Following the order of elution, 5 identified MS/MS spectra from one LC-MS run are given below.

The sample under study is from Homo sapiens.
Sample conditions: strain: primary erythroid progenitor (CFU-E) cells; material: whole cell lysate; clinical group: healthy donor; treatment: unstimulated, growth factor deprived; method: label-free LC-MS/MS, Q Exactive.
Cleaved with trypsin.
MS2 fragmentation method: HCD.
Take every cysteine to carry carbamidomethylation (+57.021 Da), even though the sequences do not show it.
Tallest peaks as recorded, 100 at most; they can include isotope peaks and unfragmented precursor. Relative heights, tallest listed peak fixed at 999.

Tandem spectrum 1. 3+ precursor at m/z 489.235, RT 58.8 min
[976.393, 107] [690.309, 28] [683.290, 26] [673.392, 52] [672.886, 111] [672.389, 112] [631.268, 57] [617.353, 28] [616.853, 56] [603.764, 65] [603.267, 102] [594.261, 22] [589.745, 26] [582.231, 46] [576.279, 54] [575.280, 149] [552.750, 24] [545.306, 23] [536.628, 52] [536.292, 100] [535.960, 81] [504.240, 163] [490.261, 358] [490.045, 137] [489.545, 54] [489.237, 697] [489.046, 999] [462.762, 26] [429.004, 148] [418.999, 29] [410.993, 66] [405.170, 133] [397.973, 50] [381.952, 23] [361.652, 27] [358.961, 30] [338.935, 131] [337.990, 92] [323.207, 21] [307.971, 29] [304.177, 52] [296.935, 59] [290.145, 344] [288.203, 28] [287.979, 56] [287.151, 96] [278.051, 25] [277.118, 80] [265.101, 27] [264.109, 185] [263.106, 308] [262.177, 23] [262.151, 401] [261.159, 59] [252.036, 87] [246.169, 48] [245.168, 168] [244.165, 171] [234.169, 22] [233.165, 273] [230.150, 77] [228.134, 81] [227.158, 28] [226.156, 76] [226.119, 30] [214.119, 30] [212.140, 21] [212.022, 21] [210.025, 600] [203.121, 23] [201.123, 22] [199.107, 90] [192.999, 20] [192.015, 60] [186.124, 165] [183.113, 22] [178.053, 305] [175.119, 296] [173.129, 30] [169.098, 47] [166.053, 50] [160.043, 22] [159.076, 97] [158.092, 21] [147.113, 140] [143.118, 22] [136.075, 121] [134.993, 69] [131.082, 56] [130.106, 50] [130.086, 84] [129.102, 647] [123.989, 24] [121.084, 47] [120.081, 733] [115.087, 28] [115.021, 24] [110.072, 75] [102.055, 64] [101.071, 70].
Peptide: FLTKGDNN(deam)AVDDR [highly likely] or FLTKGDN(deam)NAVDDR [less likely]
Matched peaks (first sequence): 120.08 is immonium F | 489.24 is p 3+ | 290.15 is y2 | 175.12 is y1 | 233.17 is a2 | 504.24 is y4 | 575.28 is y5 | 405.17 is y3 | 976.39 is y9 | 603.27 is y11 2+ | 603.76 is y11 2+ M+1 | 261.16 is b2 | 576.28 is y5 M+1 | 121.08 is immonium F M+1 | 690.31 is y6 | 552.75 is y10 2+ | 234.17 is a2 M+1 | 594.26 is y11-H2O 2+ | 158.09 is y1-NH3

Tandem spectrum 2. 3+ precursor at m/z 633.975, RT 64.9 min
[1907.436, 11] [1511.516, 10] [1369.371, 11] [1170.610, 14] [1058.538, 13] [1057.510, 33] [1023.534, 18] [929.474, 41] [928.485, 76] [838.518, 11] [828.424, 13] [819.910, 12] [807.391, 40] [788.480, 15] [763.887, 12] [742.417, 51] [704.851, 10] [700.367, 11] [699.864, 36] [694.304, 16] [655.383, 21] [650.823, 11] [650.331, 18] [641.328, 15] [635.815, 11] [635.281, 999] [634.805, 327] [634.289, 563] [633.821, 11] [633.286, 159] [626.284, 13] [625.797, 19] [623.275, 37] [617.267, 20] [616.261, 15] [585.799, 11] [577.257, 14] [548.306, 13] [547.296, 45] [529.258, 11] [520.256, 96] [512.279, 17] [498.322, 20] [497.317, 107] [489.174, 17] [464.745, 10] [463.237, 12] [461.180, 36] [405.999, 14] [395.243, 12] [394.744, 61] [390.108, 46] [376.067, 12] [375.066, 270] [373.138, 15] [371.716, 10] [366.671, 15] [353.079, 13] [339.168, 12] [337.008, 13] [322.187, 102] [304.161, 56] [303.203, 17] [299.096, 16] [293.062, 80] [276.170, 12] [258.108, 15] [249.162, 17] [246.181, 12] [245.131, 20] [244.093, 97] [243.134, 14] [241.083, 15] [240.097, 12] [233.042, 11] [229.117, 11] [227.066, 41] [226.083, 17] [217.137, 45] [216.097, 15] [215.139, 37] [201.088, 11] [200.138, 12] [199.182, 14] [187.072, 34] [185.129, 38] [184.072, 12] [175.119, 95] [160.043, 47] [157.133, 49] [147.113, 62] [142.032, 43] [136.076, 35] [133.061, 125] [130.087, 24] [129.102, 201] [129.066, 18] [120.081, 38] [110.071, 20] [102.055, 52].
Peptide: DQEQVELEGESSAPPRK isolated at M+1 [highly likely]
Matched peaks: 129.10 is y1-H2O | 497.32 is y4 | 244.09 is b2 | 520.26 is y10-H2O 2+ | 928.49 is y9 | 147.11 is y1 | 102.06 is immonium E | 742.42 is y7 | 227.07 is b2-NH3 | 699.86 is y13 2+ | 1057.51 is y10 | 130.09 is y1-NH3 | 655.38 is y6 | 498.32 is y4 M+1 | 650.33 is y12 2+ | 249.16 is y4 2+ | 226.08 is b2-H2O | 641.33 is y12-H2O 2+ | 216.10 is a2 | 373.14 is b3 | 1170.61 is y11 | 828.42 is y15 2+ | 276.17 is y5-NH3 2+ | 819.91 is y15-NH3 2+ | 763.89 is y14 2+ | 529.26 is y10 2+ | 585.80 is y11 2+ | 700.37 is y13 2+ M+1 | 464.75 is y9 2+ | 371.72 is y7 2+

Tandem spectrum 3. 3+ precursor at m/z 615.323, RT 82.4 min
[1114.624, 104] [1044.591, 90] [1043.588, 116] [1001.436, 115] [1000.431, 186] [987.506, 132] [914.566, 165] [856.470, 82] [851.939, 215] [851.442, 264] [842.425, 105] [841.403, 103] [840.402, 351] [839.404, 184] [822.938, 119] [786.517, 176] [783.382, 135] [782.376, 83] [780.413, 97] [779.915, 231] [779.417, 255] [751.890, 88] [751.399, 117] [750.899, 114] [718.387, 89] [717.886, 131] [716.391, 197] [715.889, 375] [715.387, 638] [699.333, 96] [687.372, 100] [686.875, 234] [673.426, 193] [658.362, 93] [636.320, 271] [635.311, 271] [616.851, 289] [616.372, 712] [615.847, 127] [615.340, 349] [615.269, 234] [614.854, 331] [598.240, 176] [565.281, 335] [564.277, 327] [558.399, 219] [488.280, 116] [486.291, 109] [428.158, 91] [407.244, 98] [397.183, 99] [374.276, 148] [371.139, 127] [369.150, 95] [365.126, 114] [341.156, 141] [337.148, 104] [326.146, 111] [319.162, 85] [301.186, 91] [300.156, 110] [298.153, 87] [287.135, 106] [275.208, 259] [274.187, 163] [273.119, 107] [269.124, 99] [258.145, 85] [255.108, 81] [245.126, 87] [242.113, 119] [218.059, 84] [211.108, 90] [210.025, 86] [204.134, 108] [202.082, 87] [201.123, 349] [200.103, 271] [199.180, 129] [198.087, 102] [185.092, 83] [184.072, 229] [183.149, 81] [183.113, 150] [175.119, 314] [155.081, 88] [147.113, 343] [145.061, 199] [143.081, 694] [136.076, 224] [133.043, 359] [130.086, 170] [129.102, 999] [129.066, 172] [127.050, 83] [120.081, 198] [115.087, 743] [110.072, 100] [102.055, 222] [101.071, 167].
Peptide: AAGSGAGGGGSAEQLDALVKK [almost certain]
Matched peaks: 129.10 is y1-H2O | 115.09 is a2 | 143.08 is b2 | 715.39 is y15 2+ | 715.89 is y15 2+ M+1 | 147.11 is y1 | 200.10 is b3 | 851.44 is y19 2+ | 275.21 is y2 | 779.42 is y17 2+ | 686.88 is y14 2+ | 779.92 is y17 2+ M+1 | 184.07 is int GSG-H2O | 102.06 is immonium E | 558.40 is y5 | 851.94 is y19 2+ M+1 | 716.39 is y15 2+ M+2 | 673.43 is y6 | 786.52 is y7 | 130.09 is y1-NH3 | 101.07 is immonium Q | 914.57 is y8 | 374.28 is y3 | 822.94 is y18 2+ | 751.40 is y16 2+ M+1 | 750.90 is y16 2+ | 326.15 is b5-H2O | 300.16 is int LDA | 273.12 is int AGSG | 287.14 is b4 | 687.37 is y14 2+ M+1 | 269.12 is b4-H2O | 397.18 is b6-H2O | 780.41 is y17 2+ M+2 | 658.36 is y13 2+ | 202.08 is int GSG

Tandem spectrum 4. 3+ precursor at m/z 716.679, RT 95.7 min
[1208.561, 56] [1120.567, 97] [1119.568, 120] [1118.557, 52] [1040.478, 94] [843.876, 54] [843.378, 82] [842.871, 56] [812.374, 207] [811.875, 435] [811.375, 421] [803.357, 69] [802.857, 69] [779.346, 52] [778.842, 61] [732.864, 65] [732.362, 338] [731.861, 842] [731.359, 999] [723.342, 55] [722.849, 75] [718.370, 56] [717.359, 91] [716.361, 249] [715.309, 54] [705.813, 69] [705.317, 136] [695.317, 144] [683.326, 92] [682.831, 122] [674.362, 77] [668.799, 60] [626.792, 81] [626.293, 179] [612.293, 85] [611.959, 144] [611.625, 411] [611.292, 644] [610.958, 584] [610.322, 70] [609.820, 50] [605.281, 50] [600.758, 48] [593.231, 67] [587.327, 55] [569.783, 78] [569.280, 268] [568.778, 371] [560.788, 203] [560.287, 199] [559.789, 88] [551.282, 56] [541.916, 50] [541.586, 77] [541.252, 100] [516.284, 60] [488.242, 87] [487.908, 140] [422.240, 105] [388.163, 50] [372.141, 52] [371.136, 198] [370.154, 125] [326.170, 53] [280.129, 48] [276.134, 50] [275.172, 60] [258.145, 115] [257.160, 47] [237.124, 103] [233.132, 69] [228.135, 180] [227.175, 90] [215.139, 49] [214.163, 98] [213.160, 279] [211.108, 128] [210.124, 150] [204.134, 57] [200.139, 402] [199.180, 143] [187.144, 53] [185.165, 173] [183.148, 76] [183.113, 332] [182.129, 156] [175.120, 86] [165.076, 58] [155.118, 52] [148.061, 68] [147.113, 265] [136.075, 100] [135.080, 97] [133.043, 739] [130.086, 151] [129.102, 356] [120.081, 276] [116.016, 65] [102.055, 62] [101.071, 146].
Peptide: (ac)-TRQVCPLDNREWEFQK [highly likely]
Matched peaks: 731.36 is y11 2+ | 731.86 is y11 2+ M+1 | 133.04 is immonium C(cam) | 811.88 is y12 2+ M+1 | 811.38 is y12 2+ | 568.78 is y8 2+ | 129.10 is y1-H2O | 732.36 is y11 2+ M+2 | 120.08 is immonium F | 569.28 is y8 2+ M+1 | 147.11 is y1 | 812.37 is y12 2+ M+2 | 626.29 is y9 2+ | 130.09 is y1-NH3 | 101.07 is immonium Q | 682.83 is y10 2+ | 258.15 is y2-NH3 | 422.24 is y3 | 626.79 is y9 2+ M+1 | 569.78 is y8 2+ M+2 | 722.85 is y11-NH3 2+ | 802.86 is y12-NH3 2+ | 803.36 is y12-NH3 2+ M+1 | 732.86 is y11 2+ M+3 | 102.06 is immonium E | 275.17 is y2 | 551.28 is y4 | 326.17 is int PLD | 388.16 is int QVC | 257.16 is y2-H2O

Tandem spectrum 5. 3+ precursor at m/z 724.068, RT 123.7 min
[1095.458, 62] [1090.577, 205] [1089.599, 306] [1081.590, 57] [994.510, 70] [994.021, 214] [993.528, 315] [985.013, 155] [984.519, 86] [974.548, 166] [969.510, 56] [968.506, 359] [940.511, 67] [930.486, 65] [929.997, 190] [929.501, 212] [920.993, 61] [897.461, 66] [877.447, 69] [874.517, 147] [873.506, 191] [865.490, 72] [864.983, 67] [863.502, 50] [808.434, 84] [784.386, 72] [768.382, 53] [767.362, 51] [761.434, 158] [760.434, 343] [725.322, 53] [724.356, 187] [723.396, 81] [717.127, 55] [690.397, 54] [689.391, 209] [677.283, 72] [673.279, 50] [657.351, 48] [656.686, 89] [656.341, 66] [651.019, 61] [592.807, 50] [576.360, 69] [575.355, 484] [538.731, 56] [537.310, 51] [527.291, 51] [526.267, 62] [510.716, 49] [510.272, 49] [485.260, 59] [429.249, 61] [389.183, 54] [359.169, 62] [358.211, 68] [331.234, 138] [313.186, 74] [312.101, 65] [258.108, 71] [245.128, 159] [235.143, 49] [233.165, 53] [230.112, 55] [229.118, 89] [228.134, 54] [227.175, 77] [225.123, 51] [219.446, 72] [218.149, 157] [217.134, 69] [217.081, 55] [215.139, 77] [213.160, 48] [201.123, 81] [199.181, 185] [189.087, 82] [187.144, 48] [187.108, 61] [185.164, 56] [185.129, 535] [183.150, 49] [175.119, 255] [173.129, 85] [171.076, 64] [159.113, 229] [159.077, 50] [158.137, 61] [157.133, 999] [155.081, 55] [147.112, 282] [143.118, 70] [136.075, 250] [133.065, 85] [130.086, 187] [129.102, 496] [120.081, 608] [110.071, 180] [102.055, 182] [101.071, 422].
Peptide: ALQELRQELN(deam)TLANPFLAK [almost certain]
Matched peaks: 157.13 is a2 | 120.08 is immonium F | 185.13 is b2 | 129.10 is y1-H2O | 575.36 is y5 | 101.07 is immonium Q | 968.51 is b8 | 760.43 is y7 | 993.53 is y17 2+ | 1089.60 is y10 | 147.11 is y1 | 929.50 is y16 2+ | 689.39 is y6 | 873.51 is y8 | 930.00 is y16 2+ M+1 | 130.09 is y1-NH3 | 102.06 is immonium E | 974.55 is y9 | 245.13 is int PF | 761.43 is y7 M+1 | 218.15 is y2 | 985.01 is y17-NH3 2+ | 874.52 is y8 M+1 | 331.23 is y3 | 229.12 is int LN(deam) | 984.52 is y17-H2O 2+ | 808.43 is y14 2+ | 189.09 is int N(deam)T-CO | 201.12 is y2-NH3 | 215.14 is int TL | 313.19 is b3 | 865.49 is y15 2+ M+1 | 258.11 is int QE | 217.13 is int PF-CO | 576.36 is y5 M+1 | 358.21 is int PFL | 940.51 is a8 | 864.98 is y15 2+ | 359.17 is int NPF | 920.99 is y16-NH3 2+ | 158.14 is a2 M+1 | 429.25 is int PFLA | 1081.59 is b9 | 969.51 is b8 M+1 | 230.11 is int QE-CO | 217.08 is int N(deam)T | 690.40 is y6 M+1 | 527.29 is int QELR | 537.31 is b5-H2O | 187.14 is int TL-CO